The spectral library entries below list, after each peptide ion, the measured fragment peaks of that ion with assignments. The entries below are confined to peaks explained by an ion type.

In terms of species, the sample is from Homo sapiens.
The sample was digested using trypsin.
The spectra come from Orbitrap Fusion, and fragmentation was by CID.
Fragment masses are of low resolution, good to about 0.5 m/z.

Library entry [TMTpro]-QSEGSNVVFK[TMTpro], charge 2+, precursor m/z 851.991
433.3,400 "b1"
451.3,748 "y1"
598.4,999 "y2"
599.4,393 "y2 iso1"
649.4,301 "b3"
697.5,570 "y3"
698.4,265 "y3 iso1"
793.5,186 "b5"
842.9,397 "parent-18(2+)"
907.5,221 "b6"
910.6,181 "y5"
1006.5,746 "b7"
1007.6,353 "b7 iso1"
1054.8,270 "y7"
1077.7,226 "a8"
1105.7,860 "b8"
1106.7,612 "b8 iso1"
1252.8,494 "b9"
1253.8,315 "b9 iso1"
1270.7,403 "y9"
1271.8,312 "y9 iso1"
ID confidence: 99%

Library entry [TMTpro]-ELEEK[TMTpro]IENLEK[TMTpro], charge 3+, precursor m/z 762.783
451.3,999 "y1"
452.3,184 "y1 iso1"
580.3,384 "y2"
619.5,385 "b5(2+)"
676.1,752 "b6(2+)"
693.4,170 "y3"
740.6,608 "b7(2+)"
807.5,319 "y4"
854.2,704 "b9(2+)"
918.7,979 "b10(2+)"
927.3,448 "y10(2+)"
936.5,348 "y5"
ID confidence: 99%

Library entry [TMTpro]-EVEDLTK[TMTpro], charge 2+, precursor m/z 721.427
434.3,331 "b1"
451.3,636 "y1"
452.4,131 "y1 iso1"
533.4,160 "b2"
552.4,229 "y2"
662.5,228 "b3"
665.5,593 "y3"
666.5,207 "y3 iso1"
712.4,999 "parent-18(2+)"
777.5,726 "b4"
778.5,136 "b4 iso1"
780.5,170 "y4"
890.6,198 "b5"
909.6,182 "y5"
973.6,143 "b6-18"
991.5,127 "b6"
1008.6,283 "y6"
1009.5,144 "y6 iso1"
ID confidence: 99%

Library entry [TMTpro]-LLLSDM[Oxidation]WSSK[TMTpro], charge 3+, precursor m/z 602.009
418.4,24 "b1"
451.4,279 "y1"
452.3,45 "y1 iso1"
497.5,113 "b6(2+)"
537.4,39 "y6(2+)"
538.3,361 "y2"
539.4,55 "y2 iso1"
590.6,999 "b7(2+)"
596.1,146 "parent-18(3+)"
625.4,295 "y3"
633.9,304 "b8(2+)"
644.5,61 "b3"
645.6,18 "b3 iso1"
668.5,200 "b9-18(2+)"
731.6,21 "b4"
811.4,32 "y4"
812.6,18 "y4 iso1"
846.6,27 "b5"
993.6,153 "b6"
994.6,73 "b6 iso1"
ID confidence: 99%